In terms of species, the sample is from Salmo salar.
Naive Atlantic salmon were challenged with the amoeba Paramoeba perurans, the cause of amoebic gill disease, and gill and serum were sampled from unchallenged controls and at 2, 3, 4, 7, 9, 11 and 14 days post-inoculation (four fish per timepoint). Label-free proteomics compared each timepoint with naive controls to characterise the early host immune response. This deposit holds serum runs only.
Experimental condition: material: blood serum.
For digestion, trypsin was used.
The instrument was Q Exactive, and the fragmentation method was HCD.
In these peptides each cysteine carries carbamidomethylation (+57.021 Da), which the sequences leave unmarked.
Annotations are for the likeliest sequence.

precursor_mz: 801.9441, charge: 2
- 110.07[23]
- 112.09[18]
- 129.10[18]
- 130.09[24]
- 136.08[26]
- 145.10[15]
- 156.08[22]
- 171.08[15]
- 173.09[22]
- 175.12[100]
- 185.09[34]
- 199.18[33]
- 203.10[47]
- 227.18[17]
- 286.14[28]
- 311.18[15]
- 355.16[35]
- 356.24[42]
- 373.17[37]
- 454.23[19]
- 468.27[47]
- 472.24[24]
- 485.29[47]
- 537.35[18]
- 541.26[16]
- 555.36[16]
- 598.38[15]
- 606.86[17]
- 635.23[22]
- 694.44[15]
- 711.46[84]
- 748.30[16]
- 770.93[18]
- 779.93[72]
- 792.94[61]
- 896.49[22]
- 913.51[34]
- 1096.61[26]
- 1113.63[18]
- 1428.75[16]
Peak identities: 175.12: y1, 711.46: y6, 792.94: precursor-18^2, 485.29: y4, 203.10: b2, 468.27: y4-17, 373.17: b4-18, 913.51: y8, 185.09: b2-18, 199.18: int LL-28, 286.14: b3-18, 1096.61: y10-17, 472.24: b5-18, 896.49: y8-17, 1113.63: y10, 112.09: Imm-R-17, 227.18: int LL, 606.86: y11^2, 1428.75: b14, 598.38: y5, 694.44: y6-17, 311.18: int PGR
Candidates:
  TTTSVSISDLLPGRR 0.99
Bond coverage: 8 of 14 | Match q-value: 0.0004 | Observed mass: 1601.874 Da